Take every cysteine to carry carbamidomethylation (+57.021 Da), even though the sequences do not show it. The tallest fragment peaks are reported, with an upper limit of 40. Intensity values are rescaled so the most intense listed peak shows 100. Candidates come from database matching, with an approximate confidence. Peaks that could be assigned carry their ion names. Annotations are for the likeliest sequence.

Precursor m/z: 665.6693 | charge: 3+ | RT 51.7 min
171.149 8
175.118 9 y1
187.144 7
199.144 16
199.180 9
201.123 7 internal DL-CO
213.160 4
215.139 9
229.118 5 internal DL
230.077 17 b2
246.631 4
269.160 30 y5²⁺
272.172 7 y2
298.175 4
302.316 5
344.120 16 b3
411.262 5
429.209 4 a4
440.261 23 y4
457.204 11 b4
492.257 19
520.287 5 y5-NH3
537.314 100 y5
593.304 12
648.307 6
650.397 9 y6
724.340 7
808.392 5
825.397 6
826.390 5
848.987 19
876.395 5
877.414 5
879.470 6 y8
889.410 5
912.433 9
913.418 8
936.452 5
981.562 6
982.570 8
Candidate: DNNLLGNFDLNDIPPAPR
Assignment confidence: confident, 99%
Calculated mass: 1993.9858 Da | Mass error: +0.2 ppm | Share of listed intensity explained: 55% | Cleavages seen: 9 of 17 | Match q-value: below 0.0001 | Order taken from the database: D1-N2, L5-L10, N11-D12, P15-A16

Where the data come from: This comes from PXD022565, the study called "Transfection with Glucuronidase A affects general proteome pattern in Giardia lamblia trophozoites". Derived from Giardia duodenalis assemblage B. Conditions of this sample: strain: WBC6; material: trophozoites; genotype: wild type (untransfected); medium: modified TYI-S-33. enzyme=trypsin. Data were collected with HCD fragmentation on Q Exactive HF.